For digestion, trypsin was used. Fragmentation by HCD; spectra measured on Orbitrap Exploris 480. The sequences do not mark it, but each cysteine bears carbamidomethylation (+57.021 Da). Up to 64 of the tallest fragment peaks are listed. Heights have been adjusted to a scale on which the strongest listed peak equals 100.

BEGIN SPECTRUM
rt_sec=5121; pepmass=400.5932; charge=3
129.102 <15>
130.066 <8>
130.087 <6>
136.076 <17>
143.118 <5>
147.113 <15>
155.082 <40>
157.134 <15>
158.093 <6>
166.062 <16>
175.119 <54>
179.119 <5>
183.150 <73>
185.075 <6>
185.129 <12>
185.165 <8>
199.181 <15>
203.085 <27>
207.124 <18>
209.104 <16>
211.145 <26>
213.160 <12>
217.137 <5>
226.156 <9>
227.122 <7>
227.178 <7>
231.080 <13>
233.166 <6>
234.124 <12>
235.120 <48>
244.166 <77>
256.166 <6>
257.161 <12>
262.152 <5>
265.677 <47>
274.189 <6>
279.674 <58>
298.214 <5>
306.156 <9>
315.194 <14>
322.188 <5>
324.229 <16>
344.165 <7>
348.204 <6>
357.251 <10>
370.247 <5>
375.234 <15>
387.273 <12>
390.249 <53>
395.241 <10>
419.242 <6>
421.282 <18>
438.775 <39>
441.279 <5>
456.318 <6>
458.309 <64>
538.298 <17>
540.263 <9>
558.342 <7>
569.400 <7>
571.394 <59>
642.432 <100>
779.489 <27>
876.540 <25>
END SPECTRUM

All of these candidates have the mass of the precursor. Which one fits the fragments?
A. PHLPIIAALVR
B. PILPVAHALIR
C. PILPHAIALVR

C, sequence PILPHAIALVR.

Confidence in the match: confident, 99%
Explained peaks: internal-AI-CO = 157.134, y1-NH3 = 158.093, y1 = 175.119, a2 = 183.150, internal-AI = 185.129, internal-LV-CO = 185.165, internal-IL-CO = 199.181, internal-PH-CO = 207.124, internal-HA = 209.104, b2 = 211.145, internal-LV = 213.160, internal-IL = 227.178, internal-PH = 235.120, internal-AIA = 256.166, y2-NH3 = 257.161, y2 = 274.189, b5^2 = 279.674, internal-IAL = 298.214, internal-PHA = 306.156, b6^2 = 315.194, internal-HAI = 322.188, b3 = 324.229, internal-LPH = 348.204, y3-NH3 = 370.247, y3 = 387.273, y7^2 = 390.249, internal-LPHA = 419.242, b4 = 421.282, y8^2 = 438.775, y4-NH3 = 441.279, y4 = 458.309, b5 = 558.342, y5 = 571.394, y6 = 642.432, y7 = 779.489, y8 = 876.540